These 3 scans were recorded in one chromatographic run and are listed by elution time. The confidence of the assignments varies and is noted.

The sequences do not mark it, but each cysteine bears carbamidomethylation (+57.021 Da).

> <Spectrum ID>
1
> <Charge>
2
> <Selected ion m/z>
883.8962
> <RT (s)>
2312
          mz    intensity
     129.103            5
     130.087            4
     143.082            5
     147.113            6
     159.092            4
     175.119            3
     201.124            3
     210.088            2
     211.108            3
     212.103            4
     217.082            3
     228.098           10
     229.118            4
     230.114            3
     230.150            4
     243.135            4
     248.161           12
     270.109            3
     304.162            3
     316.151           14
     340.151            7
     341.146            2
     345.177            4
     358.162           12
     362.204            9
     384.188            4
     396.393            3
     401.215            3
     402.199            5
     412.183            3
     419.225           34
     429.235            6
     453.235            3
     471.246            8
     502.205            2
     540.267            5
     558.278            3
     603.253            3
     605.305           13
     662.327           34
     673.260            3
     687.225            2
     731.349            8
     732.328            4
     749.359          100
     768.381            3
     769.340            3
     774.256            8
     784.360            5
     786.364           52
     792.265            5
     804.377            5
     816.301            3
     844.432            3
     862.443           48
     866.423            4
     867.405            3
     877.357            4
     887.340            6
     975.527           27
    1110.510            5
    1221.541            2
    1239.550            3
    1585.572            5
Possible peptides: unknown

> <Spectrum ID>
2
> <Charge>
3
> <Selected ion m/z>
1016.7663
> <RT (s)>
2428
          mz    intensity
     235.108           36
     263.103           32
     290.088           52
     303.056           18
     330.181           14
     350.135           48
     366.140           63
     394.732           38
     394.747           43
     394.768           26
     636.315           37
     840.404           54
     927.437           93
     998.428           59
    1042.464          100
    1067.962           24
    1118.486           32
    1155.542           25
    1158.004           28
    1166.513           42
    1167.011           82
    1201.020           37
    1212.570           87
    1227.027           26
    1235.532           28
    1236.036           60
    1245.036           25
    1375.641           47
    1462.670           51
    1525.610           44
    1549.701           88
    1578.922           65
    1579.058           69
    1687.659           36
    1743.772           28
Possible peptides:
1. LSFDSS[Phospho]PTSSTDGHSSYGLDSGFCTISR - 0.75
Identified fragments: 636.315 is y5; 840.404 is y7 +GF; 927.437 is y8 +S; 1042.464 is y9 +D; 1155.542 is y10 +L; 1212.570 is y11 +G; 1375.641 is y12 +Y; 1462.670 is y13 +S; 1549.701 is y14 +S; 1743.772 is y16 +GH; 1166.513 is y22++; 1201.020 is y23-H3PO4++; 330.181 is b3-H2O; 235.108 is int SF; 263.103 is int FD; 350.135 is int SFD; 1167.011 is y22++ iso1

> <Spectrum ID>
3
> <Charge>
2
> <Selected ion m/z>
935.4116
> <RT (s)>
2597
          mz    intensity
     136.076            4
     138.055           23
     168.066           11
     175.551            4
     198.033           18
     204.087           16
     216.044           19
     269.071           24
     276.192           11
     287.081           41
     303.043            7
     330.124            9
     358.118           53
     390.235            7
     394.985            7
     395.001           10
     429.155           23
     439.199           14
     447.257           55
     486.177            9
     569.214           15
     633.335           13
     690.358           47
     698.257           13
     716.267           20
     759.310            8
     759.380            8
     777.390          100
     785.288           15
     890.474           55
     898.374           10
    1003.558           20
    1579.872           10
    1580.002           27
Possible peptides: none found

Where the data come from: Source species: Homo sapiens. The study examines how the DNA double strand break inducer etoposide changes phosphorylation of the NF-kB subunit RelA and its binding partners over time in U2OS cells. HA-RelA was immunoprecipitated from cells treated with etoposide for 30, 60 or 120 min or with DMSO vehicle, with three biological replicates each. Phosphopeptides were then quantified label-free. HA-RelA U2OS lysates; anti-HA magnetic bead IP, RapiGest elution, trypsin digestion, TiO2 phosphopeptide enrichment; nanoLC C18 80 min gradient on Q Exactive HF, DDA top 10. The sample: strain: U2OS; material: cells; genotype: stable HA-RelA expression; treatment: etoposide; dose: 50 µM; time: 30 min; medium: DMEM with 10% FBS; extract: anti-HA RelA immunoprecipitation, TiO2 phosphopeptide enrichment. Digestion was done with trypsin. Spectra were acquired by HCD fragmentation; the instrument was Q Exactive HF.